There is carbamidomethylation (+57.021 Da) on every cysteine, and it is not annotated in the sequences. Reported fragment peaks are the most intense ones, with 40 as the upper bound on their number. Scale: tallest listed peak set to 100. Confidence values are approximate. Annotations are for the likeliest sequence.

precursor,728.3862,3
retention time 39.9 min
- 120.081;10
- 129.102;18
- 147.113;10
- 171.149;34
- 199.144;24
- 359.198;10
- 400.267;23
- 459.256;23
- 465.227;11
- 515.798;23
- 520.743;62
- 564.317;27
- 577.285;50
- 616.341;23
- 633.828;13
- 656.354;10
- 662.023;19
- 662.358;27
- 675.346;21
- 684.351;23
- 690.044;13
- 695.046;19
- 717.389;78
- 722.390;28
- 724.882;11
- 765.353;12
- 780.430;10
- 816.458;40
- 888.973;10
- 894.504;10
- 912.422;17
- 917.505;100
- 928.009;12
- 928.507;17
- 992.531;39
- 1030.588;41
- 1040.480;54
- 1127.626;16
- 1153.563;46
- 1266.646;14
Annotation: 120.08 is immonium F, 359.20 is y6++, 400.27 is y3, 459.26 is y8++, 515.80 is y9++, 520.74 is b8++, 577.29 is b9++, 616.34 is y5, 633.83 is b10++, 675.35 is b11-H2O++, 684.35 is b11++, 690.04 is y17+++, 717.39 is y6, 722.39 is prec-H2O+++, 724.88 is b12-H2O++, 765.35 is b6, 816.46 is y7, 912.42 is b7, 917.51 is y8, 1030.59 is y9, 1040.48 is b8, 1153.56 is b9, 1266.65 is b10
Proposed sequence: DQTRTYFQIITVTTDKPR, 99%
Mods: none
Precursor error: -0.7 ppm
Share of listed intensity explained: 70%

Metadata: The data were collected using HCD fragmentation. The sample consists of synthetic peptides.